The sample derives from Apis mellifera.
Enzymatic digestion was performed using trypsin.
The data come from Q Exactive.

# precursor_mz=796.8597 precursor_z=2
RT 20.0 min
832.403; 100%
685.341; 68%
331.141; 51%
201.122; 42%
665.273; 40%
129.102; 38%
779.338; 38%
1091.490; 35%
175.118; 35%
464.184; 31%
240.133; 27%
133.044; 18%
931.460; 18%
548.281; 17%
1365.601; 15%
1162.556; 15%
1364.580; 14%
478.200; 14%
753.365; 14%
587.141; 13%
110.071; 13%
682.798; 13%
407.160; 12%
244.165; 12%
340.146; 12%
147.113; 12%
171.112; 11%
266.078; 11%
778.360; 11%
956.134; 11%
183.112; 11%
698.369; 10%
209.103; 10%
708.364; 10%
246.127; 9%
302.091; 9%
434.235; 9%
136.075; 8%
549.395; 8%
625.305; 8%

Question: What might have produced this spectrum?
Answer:
1) EVDSAC(cam)VFHNASTR (prob. 99%)

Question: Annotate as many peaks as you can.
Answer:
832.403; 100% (y7)
685.341; 68% (y6)
331.141; 51% (AC(cam)V internal)
201.122; 42% (a2)
665.273; 40% (none)
129.102; 38% (none)
779.338; 38% (none)
1091.490; 35% (y9)
175.118; 35% (y1)
464.184; 31% (none)
240.133; 27% (none)
133.044; 18% (imm(C(cam)))
931.460; 18% (y8)
548.281; 17% (y5)
1365.601; 15% (none)
1162.556; 15% (y10)
1364.580; 14% (y12)
478.200; 14% (none)
753.365; 14% (none)
587.141; 13% (none)
110.071; 13% (imm(H))
682.798; 13% (y12^2)
407.160; 12% (none)
244.165; 12% (none)
340.146; 12% (none)
147.113; 12% (none)
171.112; 11% (none)
266.078; 11% (none)
778.360; 11% (none)
956.134; 11% (none)
183.112; 11% (none)
698.369; 10% (none)
209.103; 10% (none)
708.364; 10% (none)
246.127; 9% (none)
302.091; 9% (none)
434.235; 9% (y4)
136.075; 8% (none)
549.395; 8% (none)
625.305; 8% (none)

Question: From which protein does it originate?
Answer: Delta-1-pyrroline-5-carboxylate synthase (LOC412948, A0A7M7MWC8), residues 705 to 718.

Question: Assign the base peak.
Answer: What appears at m/z 832.403 is y7, namely the last 7 residues (FHNASTR), charge 1+.

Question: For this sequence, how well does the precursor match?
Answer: A theoretical m/z of 796.8597 puts the error at 0.0 ppm.